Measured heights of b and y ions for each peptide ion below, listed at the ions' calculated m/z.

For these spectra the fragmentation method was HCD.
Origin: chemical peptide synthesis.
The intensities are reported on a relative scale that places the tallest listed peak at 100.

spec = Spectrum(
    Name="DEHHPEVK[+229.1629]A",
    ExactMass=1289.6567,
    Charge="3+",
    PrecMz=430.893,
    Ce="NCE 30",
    peakList={245.08: (9.0, "b2"), 373.15: (66.0, "b6++"), 382.14: (55.0, "b3"), 386.74: (89.0, "y5++"), 422.68: (18.0, "b7++"), 447.31: (100.0, "y2"), 455.27: (23.0, "y6++"), 519.19: (57.0, "b4"), 523.80: (30.0, "y7++"), 546.38: (66.0, "y3"), 601.31: (18.0, "b8++"), 675.42: (28.0, "y4"), 745.29: (16.0, "b6"), 772.48: (45.0, "y5")}
)

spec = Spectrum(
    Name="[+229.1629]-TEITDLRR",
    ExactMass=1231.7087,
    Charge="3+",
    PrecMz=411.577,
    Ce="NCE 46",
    peakList={166.11: (6.0, "y2++"), 175.12: (100.0, "y1"), 222.66: (58.0, "y3++"), 280.17: (2.0, "y4++"), 330.69: (1.0, "y5++"), 331.22: (44.0, "y2"), 387.24: (2.0, "y6++"), 444.30: (3.0, "y3"), 460.26: (62.0, "b2"), 573.34: (5.0, "b3"), 674.39: (1.0, "b4"), 789.42: (2.0, "b5")}
)

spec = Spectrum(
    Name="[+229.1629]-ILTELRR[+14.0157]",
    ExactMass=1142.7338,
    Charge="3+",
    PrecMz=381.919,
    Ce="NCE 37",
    peakList={173.12: (3.0, "y2++"), 189.13: (99.0, "y1"), 229.66: (100.0, "y3++"), 294.18: (2.0, "y4++"), 343.25: (94.0, "b1"), 344.71: (5.0, "y5++"), 401.25: (20.0, "y6++"), 456.34: (46.0, "b2"), 557.39: (19.0, "b3"), 587.36: (2.0, "y4"), 686.43: (13.0, "b4"), 688.41: (6.0, "y5"), 799.51: (1.0, "b5"), 801.49: (4.0, "y6")}
)

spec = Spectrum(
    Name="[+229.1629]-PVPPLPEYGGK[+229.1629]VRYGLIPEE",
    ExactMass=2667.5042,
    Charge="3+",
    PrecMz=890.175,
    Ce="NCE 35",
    peakList={277.10: (4.0, "y2"), 327.22: (4.0, "b1"), 374.16: (39.0, "y3"), 426.29: (100.0, "b2"), 487.24: (2.0, "y4"), 523.34: (3.0, "b3"), 716.92: (1.0, "y10++"), 733.48: (14.0, "b5"), 745.43: (1.0, "y11++"), 773.94: (3.0, "y12++"), 797.47: (2.0, "b11++"), 855.47: (8.0, "y13++"), 959.58: (4.0, "b7"), 968.52: (14.0, "y15++"), 976.51: (2.0, "y8"), 1025.06: (2.0, "y16++"), 1035.10: (3.0, "b15++"), 1073.59: (9.0, "y17++"), 1075.58: (1.0, "y9"), 1091.64: (9.0, "b16++"), 1122.12: (47.0, "y18++"), 1148.19: (6.0, "b17++"), 1171.65: (1.0, "y19++"), 1546.88: (1.0, "y12")}
)

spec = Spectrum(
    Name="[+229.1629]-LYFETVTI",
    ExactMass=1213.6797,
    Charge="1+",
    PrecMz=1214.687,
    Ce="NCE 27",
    peakList={233.15: (1.0, "y2"), 343.25: (23.0, "b1"), 506.32: (34.0, "b2"), 653.39: (27.0, "b3"), 782.43: (57.0, "b4"), 872.44: (1.0, "y7"), 883.48: (73.0, "b5"), 982.54: (100.0, "b6"), 1083.59: (46.0, "b7")}
)

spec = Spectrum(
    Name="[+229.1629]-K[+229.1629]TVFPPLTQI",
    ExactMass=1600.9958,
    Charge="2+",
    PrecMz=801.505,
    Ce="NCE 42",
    peakList={132.10: (4.8, "y1"), 260.16: (7.1, "y2"), 361.21: (7.1, "y3"), 516.34: (100.0, "b5++"), 564.86: (7.1, "b6++"), 571.34: (4.8, "y5"), 587.43: (57.2, "b1"), 621.40: (14.3, "b7++"), 668.40: (26.2, "y6"), 688.48: (66.7, "b2"), 787.54: (78.6, "b3"), 934.61: (81.0, "b4"), 1031.67: (4.8, "b5"), 1241.80: (2.4, "b7")}
)

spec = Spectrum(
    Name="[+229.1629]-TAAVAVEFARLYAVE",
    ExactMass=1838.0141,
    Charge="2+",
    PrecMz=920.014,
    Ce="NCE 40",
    peakList={148.06: (6.0, "y1"), 247.13: (10.0, "y2"), 331.22: (65.0, "b1"), 402.26: (72.0, "b2"), 473.29: (100.0, "b3"), 572.36: (60.0, "b4"), 623.36: (19.0, "b10++"), 634.34: (3.0, "y11++"), 643.40: (77.0, "b5"), 679.90: (5.0, "b11++"), 742.47: (39.0, "b6"), 750.41: (6.0, "y6"), 761.43: (11.0, "b12++"), 796.95: (8.0, "b13++"), 821.45: (7.0, "y7"), 846.49: (3.0, "b14++"), 871.51: (48.0, "b7"), 968.52: (23.0, "y8"), 1018.58: (7.0, "b8"), 1089.61: (6.0, "b9"), 1097.56: (7.0, "y9"), 1196.63: (8.0, "y10"), 1267.67: (17.0, "y11"), 1366.74: (9.0, "y12"), 1437.77: (8.0, "y13"), 1508.81: (9.0, "y14")}
)

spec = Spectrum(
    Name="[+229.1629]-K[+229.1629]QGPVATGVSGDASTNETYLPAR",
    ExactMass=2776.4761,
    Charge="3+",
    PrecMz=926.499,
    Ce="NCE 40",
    peakList={175.12: (47.0, "y1"), 246.16: (3.0, "y2"), 294.22: (11.0, "b1++"), 343.21: (50.0, "y3"), 358.25: (23.0, "b2++"), 386.76: (75.0, "b3++"), 435.28: (37.0, "b4++"), 456.29: (19.0, "y4"), 484.82: (100.0, "b5++"), 520.34: (69.0, "b6++"), 570.86: (40.0, "b7++"), 587.43: (36.0, "b1"), 599.37: (69.0, "b8++"), 619.36: (16.0, "y5"), 648.91: (19.0, "b9++"), 692.42: (8.0, "b10++"), 715.49: (19.0, "b2"), 720.40: (37.0, "y6"), 720.93: (3.0, "b11++"), 772.51: (25.0, "b3"), 778.45: (27.0, "b12++"), 813.96: (10.0, "b13++"), 849.45: (13.0, "y7"), 869.56: (3.0, "b4"), 963.49: (17.0, "y8"), 968.63: (18.0, "b5"), 1039.67: (18.0, "b6"), 1064.54: (15.0, "y9"), 1140.71: (6.0, "b7"), 1151.57: (22.0, "y10"), 1197.74: (10.0, "b8"), 1222.61: (50.0, "y11"), 1296.80: (3.0, "b9"), 1337.63: (5.0, "y12"), 1394.65: (17.0, "y13"), 1481.69: (31.0, "y14"), 1580.76: (3.0, "y15"), 1637.78: (12.0, "y16"), 1738.82: (7.0, "y17"), 1809.86: (4.0, "y18")}
)